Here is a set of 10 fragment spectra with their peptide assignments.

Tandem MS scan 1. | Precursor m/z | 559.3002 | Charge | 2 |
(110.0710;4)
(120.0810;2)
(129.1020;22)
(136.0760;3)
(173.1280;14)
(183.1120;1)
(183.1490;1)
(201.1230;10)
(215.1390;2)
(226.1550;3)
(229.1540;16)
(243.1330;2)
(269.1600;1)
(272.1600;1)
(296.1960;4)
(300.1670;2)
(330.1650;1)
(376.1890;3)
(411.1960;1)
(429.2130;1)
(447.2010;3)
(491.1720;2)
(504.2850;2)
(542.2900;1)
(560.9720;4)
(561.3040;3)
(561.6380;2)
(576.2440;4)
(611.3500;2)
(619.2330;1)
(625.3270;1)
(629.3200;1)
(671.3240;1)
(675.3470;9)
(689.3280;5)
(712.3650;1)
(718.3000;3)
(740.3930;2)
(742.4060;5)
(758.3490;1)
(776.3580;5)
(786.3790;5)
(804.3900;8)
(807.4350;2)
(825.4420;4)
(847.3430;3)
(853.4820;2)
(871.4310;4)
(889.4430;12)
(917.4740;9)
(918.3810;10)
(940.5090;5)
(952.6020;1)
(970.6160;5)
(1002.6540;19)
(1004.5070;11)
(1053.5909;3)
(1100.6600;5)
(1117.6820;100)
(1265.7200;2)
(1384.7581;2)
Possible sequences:
1) ISIEGNKM(+15.99)PL | 99%
Matched peaks:
mz,ion
173.1280,a2
183.1120,b2-H2O
201.1230,b2
229.1540,y2
296.1960,b3-H2O
300.1670,internal GNK
330.1650,internal SIE
376.1890,y3
447.2010,internal GNKM(+15.99)
504.2850,y4
611.3500,y6-CH4SO
675.3470,y6
740.3930,y7-CH4SO
742.4060,b7
786.3790,y7-H2O
804.3900,y7
825.4420,b8-CH4SO
871.4310,b8-H2O
889.4430,b8
917.4740,y8
940.5090,y9-CH4SO
1004.5070,y9

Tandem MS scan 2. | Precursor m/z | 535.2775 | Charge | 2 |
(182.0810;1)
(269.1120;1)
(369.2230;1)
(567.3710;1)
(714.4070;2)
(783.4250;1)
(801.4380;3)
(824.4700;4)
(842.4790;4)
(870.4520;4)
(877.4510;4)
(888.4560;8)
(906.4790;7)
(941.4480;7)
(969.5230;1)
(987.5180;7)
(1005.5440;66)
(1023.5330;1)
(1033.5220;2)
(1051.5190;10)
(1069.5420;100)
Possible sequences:
1) KPRGKM(+15.99)SSY | 90%
Matched peaks:
mz,ion
182.0810,y1
269.1120,y2
567.3710,b5
714.4070,b6
783.4250,b7-H2O
801.4380,b7
824.4700,b8-CH4SO
870.4520,b8-H2O
877.4510,y8-CH4SO
941.4480,y8
1069.5420,precursor

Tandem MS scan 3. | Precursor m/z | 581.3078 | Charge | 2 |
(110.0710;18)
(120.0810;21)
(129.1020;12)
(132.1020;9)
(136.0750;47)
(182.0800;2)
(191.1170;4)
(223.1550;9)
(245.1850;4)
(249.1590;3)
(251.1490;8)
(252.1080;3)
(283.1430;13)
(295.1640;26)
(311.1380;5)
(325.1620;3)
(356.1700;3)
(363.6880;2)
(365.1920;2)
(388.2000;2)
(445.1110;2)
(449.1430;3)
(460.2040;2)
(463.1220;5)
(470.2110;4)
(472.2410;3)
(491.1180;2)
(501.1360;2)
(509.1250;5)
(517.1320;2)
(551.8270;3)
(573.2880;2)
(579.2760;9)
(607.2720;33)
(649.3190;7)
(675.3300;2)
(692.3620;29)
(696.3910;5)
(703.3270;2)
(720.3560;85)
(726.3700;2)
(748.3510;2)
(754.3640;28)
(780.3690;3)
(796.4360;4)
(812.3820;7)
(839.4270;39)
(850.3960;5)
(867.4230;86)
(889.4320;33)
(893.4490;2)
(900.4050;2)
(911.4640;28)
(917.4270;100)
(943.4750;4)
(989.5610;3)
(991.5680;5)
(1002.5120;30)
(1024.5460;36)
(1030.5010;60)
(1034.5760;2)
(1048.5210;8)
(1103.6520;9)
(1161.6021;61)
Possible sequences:
1) HLDRTMYLL | 99%
Matched peaks:
mz,ion
110.0710,imm(H)
132.1020,y1
136.0750,imm(Y)
223.1550,a2
245.1850,y2
251.1490,b2
726.3700,a6
754.3640,b6
796.4360,y6
889.4320,a7
893.4490,y7-H2O
900.4050,b7-NH3
911.4640,y7
917.4270,b7
1002.5120,a8
1024.5460,y8
1030.5010,b8
1161.6021,precursor

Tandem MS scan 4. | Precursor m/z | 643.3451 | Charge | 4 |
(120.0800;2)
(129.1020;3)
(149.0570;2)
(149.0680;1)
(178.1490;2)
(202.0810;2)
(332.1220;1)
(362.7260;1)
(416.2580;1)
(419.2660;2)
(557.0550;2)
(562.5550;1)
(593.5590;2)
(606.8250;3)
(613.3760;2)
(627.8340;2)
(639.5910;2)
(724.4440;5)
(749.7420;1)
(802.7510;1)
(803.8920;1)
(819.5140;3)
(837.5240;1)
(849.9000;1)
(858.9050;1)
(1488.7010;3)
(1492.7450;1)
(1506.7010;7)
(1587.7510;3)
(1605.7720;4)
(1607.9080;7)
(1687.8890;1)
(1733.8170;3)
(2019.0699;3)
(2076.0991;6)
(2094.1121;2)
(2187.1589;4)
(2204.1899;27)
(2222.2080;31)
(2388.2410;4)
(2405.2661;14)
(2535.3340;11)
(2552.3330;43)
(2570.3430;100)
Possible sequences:
1) IQRTPKIQVYSRHPAENGKSNF | 90%
Matched peaks:
mz,ion
120.0800,imm(F)
362.7260,b6^2+
419.2660,b7^2+
724.4440,b6
819.5140,b7-H2O
837.5240,b7
858.9050,y15-NH3^2+
1488.7010,y13-H2O
1506.7010,y13
1587.7510,y14-H2O
1605.7720,y14
1607.9080,b13
1733.8170,y15
2019.0699,b17
2076.0991,b18
2187.1589,b19-NH3
2204.1899,b19
2388.2410,b21-NH3
2405.2661,b21
2570.3430,precursor

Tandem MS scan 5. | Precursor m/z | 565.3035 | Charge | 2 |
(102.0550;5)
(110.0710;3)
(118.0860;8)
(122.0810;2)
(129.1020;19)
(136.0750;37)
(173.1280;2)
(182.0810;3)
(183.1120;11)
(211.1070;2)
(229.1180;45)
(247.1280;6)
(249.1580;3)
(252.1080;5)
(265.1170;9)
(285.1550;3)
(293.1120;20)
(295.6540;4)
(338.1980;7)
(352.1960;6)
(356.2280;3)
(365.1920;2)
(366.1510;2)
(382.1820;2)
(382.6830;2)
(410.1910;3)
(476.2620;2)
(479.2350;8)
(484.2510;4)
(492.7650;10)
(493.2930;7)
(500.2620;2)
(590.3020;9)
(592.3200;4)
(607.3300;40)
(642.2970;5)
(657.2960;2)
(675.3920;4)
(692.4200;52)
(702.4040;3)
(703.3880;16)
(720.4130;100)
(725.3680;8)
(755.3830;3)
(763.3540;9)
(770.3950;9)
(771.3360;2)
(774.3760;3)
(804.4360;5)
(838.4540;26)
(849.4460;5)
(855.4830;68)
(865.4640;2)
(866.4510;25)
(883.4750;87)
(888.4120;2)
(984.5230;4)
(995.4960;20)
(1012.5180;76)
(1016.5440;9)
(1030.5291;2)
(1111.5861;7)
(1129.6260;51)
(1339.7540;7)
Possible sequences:
1) KLNHNLYEV | 99%
Matched peaks:
mz,ion
102.0550,imm(E)
110.0710,imm(H)
118.0860,y1
136.0750,imm(Y)
229.1180,y2-H2O
247.1280,y2
252.1080,internal NH
265.1170,internal YE-CO
293.1120,internal YE
295.6540,b5-NH3^2+
352.1960,b6-NH3^2+
356.2280,b3
365.1920,internal LNH
366.1510,internal NHN
410.1910,y3
476.2620,b4-NH3
479.2350,internal LNHN
590.3020,b5-NH3
607.3300,b5
692.4200,a6
702.4040,b6-H2O
703.3880,b6-NH3
720.4130,b6
774.3760,y6
855.4830,a7
865.4640,b7-H2O
866.4510,b7-NH3
883.4750,b7
888.4120,y7
984.5230,a8
995.4960,b8-NH3
1012.5180,b8

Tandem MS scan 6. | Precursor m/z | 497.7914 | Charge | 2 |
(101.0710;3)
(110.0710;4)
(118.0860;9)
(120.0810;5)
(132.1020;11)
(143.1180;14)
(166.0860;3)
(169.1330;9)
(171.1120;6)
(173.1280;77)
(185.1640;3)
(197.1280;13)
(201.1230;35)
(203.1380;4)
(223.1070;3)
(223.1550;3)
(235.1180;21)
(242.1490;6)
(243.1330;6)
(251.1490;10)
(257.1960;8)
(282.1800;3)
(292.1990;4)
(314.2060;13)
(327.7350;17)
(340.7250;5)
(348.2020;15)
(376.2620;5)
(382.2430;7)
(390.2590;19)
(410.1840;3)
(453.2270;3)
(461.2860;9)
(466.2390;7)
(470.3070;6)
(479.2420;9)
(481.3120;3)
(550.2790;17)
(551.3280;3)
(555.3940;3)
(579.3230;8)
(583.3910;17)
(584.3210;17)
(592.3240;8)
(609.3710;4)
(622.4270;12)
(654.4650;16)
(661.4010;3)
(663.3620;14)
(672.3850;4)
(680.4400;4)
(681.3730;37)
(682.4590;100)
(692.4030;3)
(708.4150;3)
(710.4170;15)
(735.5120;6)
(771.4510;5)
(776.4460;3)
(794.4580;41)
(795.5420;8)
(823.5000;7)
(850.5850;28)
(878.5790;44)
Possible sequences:
1) TVIPHLMAL | 99%
Matched peaks:
mz,ion
110.0710,imm(H)
132.1020,y1
173.1280,a2
201.1230,b2
203.1380,y2
314.2060,b3
348.2020,internal IPH
453.2270,internal HLMA
461.2860,internal IPHL
479.2420,internal PHLM
550.2790,internal PHLMA
584.3210,y5
661.4010,b6
681.3730,y6
794.4580,y7

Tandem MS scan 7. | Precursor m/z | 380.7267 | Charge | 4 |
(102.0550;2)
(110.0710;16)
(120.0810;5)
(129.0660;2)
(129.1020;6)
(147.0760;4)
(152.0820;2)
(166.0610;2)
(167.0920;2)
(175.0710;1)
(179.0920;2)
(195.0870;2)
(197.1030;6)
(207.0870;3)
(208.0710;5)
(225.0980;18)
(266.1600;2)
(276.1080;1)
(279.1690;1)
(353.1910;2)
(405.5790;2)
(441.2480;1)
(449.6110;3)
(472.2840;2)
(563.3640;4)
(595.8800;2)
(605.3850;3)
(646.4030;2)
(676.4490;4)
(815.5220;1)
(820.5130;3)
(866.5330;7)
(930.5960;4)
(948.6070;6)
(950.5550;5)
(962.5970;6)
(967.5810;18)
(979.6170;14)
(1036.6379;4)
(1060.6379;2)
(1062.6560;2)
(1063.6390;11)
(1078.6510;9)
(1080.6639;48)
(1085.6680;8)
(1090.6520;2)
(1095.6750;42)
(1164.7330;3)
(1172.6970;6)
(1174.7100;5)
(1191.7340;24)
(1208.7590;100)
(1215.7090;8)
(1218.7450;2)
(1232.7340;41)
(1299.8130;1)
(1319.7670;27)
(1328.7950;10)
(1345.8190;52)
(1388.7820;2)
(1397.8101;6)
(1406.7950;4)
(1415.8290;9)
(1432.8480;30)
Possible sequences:
1) SSHKTFRIKRFL | 99%
Matched peaks:
mz,ion
110.0710,imm(H)
120.0810,imm(F)
147.0760,a2
175.0710,b2
197.1030,internal SH-CO
207.0870,internal SH-H2O
225.0980,internal SH
266.1600,internal HK
279.1690,y2
353.1910,internal SHK
563.3640,y4
595.8800,y9-H2O^2+
676.4490,y5
815.5220,y6-NH3
962.5970,y7-NH3
979.6170,y7
1062.6560,y8-H2O
1063.6390,y8-NH3
1080.6639,y8
1191.7340,y9-NH3
1208.7590,y9
1328.7950,y10-NH3
1345.8190,y10
1388.7820,b11
1415.8290,y11-NH3
1432.8480,y11

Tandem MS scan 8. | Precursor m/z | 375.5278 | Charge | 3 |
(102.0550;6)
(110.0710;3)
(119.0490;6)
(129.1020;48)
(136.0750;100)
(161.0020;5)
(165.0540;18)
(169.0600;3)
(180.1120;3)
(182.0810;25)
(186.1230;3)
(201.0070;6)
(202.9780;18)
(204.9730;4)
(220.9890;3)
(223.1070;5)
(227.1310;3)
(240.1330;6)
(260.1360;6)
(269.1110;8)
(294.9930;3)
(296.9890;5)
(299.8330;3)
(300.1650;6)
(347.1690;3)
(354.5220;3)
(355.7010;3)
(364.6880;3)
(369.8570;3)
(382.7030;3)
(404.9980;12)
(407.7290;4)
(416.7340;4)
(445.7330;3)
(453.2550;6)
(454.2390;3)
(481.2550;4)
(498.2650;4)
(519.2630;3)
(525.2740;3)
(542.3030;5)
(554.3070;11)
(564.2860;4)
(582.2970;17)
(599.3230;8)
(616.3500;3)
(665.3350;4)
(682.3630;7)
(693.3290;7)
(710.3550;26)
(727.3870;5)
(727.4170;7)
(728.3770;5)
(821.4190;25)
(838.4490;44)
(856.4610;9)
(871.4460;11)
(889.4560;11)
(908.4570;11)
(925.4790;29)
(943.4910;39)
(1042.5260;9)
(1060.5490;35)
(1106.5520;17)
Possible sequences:
1) EGKREQKSY | 99%
Matched peaks:
mz,ion
102.0550,a1
136.0750,imm(Y)
169.0600,b2-H2O
182.0810,y1
186.1230,internal GK
227.1310,b4-H2O^2+
269.1110,y2
364.6880,b6^2+
369.8570,precursor-NH3^3+
453.2550,b4-H2O
454.2390,b4-NH3
498.2650,y8^2+
525.2740,y4
542.3030,internal KREQ
582.2970,b5-H2O
710.3550,b6-H2O
728.3770,b6
838.4490,b7-H2O
856.4610,b7
925.4790,b8-H2O
943.4910,b8

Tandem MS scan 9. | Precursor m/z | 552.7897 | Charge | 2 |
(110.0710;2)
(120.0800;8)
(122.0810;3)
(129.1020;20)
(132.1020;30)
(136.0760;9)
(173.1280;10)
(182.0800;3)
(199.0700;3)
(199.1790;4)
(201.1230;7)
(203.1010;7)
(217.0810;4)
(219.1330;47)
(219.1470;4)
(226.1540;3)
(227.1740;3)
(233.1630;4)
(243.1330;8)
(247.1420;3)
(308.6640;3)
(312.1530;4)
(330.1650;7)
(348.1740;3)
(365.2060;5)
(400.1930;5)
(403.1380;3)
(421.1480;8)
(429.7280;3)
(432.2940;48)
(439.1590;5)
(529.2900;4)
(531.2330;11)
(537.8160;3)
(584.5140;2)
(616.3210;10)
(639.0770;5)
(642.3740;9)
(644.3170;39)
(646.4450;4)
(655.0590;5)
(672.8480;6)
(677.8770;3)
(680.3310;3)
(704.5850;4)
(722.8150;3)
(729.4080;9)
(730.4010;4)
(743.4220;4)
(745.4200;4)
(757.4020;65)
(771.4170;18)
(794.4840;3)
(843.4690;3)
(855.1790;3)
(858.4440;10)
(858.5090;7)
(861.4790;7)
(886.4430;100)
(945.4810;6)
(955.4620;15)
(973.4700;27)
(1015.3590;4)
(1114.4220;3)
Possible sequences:
1) DQRMLLESL | 99%
Matched peaks:
mz,ion
132.1020,y1
199.0700,internal ES-H2O
199.1790,internal LL-CO
201.1230,y2-H2O
217.0810,internal ES
219.1330,y2
227.1740,internal LL
243.1330,internal LE
330.1650,y3-H2O
348.1740,y3
400.1930,b3
529.2900,internal QRML
531.2330,b4
616.3210,a5
644.3170,b5
729.4080,a6
757.4020,b6
843.4690,y7-H2O
858.4440,a7
861.4790,y7
886.4430,b7
945.4810,a8
955.4620,b8-H2O
973.4700,b8

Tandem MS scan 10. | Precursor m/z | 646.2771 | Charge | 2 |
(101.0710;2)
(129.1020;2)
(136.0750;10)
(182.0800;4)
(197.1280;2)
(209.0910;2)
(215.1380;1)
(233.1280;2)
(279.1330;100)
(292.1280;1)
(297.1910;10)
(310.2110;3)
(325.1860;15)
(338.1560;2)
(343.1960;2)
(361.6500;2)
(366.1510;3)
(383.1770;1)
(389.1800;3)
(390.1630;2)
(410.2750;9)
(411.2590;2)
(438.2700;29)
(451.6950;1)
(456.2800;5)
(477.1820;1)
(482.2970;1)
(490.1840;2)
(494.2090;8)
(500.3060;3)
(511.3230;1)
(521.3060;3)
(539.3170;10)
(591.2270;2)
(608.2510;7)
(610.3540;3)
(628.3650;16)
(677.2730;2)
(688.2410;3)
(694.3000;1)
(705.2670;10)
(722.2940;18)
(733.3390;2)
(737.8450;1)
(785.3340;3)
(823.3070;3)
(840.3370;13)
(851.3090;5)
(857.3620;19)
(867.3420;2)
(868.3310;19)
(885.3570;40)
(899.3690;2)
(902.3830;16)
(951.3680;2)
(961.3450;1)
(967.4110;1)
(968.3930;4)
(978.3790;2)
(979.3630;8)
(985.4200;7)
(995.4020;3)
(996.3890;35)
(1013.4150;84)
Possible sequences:
1) GGNHQNNYQPY | 99%
Matched peaks:
mz,ion
101.0710,imm(Q)
136.0750,imm(Y)
182.0800,y1
279.1330,y2
292.1280,internal YQ
338.1560,a4
361.6500,b7^2+
366.1510,b4
389.1800,y3-H2O
390.1630,y3-NH3
477.1820,b5-NH3
494.2090,b5
591.2270,b6-NH3
608.2510,b6
694.3000,a7
705.2670,b7-NH3
722.2940,b7
857.3620,a8
867.3420,b8-H2O
868.3310,b8-NH3
885.3570,b8
985.4200,a9
995.4020,b9-H2O
996.3890,b9-NH3
1013.4150,b9

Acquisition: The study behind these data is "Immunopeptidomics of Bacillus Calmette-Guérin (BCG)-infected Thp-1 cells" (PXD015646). No protease step here; the peptides were measured undigested. Measurements were performed with Orbitrap Fusion Lumos as the instrument.